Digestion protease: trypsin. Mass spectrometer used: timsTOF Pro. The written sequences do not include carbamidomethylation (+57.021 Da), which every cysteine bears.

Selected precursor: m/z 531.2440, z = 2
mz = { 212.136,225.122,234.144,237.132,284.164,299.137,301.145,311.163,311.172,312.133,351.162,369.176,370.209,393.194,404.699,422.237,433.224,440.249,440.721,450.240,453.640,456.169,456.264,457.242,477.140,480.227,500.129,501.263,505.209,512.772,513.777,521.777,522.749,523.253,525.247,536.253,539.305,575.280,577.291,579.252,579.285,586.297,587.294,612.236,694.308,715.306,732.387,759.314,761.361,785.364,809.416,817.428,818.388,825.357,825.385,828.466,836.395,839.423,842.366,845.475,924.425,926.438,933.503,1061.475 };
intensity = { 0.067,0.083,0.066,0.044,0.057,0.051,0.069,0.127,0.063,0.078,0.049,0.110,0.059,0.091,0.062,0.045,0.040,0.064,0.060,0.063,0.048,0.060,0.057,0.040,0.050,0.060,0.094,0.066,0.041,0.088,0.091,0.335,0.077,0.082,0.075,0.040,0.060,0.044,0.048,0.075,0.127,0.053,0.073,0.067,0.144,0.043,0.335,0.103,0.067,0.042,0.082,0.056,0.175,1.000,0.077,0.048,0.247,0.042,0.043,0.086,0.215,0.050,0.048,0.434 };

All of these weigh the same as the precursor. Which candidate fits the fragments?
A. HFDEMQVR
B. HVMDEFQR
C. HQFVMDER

Best fit: B
Matching the b and y ions to the spectrum gives 1 for A, 8 for B and 1 for C.

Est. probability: 99%
Ions assigned: 237.132 = b2 | 433.224 = y3-NH3 | 450.240 = y3 | 579.285 = y4 | 612.236 = b5 | 694.308 = y5 | 759.314 = b6 | 825.357 = y6 | 924.425 = y7 | 1061.475 = parent